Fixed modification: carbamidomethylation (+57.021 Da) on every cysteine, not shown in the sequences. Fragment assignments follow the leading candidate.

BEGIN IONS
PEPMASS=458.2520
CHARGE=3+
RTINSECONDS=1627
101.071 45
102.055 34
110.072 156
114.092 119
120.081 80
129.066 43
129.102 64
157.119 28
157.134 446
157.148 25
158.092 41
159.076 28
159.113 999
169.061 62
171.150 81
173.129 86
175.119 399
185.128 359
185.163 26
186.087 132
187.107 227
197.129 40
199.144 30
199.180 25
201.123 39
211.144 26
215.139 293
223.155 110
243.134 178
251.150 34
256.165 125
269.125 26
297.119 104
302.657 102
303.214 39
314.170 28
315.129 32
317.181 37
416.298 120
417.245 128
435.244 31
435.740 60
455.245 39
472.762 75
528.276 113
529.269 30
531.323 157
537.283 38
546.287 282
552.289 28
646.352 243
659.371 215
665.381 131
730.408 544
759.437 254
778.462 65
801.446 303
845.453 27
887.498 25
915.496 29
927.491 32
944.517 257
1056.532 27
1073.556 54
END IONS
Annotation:
m/z 159.113: a2
m/z 175.119: y1
m/z 944.517: y8
m/z 759.437: y6
m/z 646.352: y5
m/z 187.107: b2
m/z 531.323: y4
m/z 416.298: y3
m/z 528.276: y9-H2O++
m/z 297.119: internal EGQ-H2O
m/z 472.762: y8++
m/z 435.740: y7-NH3++
m/z 1073.556: y9
m/z 101.071: imm(Q)
m/z 158.092: y1-NH3
m/z 303.214: y2
m/z 537.283: y9++
m/z 102.055: imm(E)
m/z 927.491: y8-NH3
m/z 315.129: internal EGQ
m/z 435.244: y7-H2O++
m/z 1056.532: y9-NH3
m/z 887.498: y7
Assignment: SVLEGQLDDLKR
Match probability: 99%
Modified residues: none; Calculated monoisotopic mass: 1371.7358 Da; Precursor error: -1.2 ppm; Backbone bonds with an ion: 10 of 11; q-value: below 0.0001; Source protein: Paramyosin (EmuJ_000763300, A0A068YCY6); Residues: 218-229; Species: Echinococcus multilocularis; Measured neutral mass: 1371.734 Da
Looks chimeric with: LAALELER [z=2] - b2 185.128, b3 256.165, y3 417.245, y4 546.287, y5 659.371, y6 730.408, y7 801.446

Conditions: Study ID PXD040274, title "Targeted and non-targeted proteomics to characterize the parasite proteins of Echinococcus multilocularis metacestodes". Derived from Echinococcus multilocularis. Sample details: material: metacestode vesicle tissue; method: nanoLC C18, Q Exactive, data-dependent label-free. Proteolysis was carried out with trypsin. For these spectra the fragmentation method was HCD.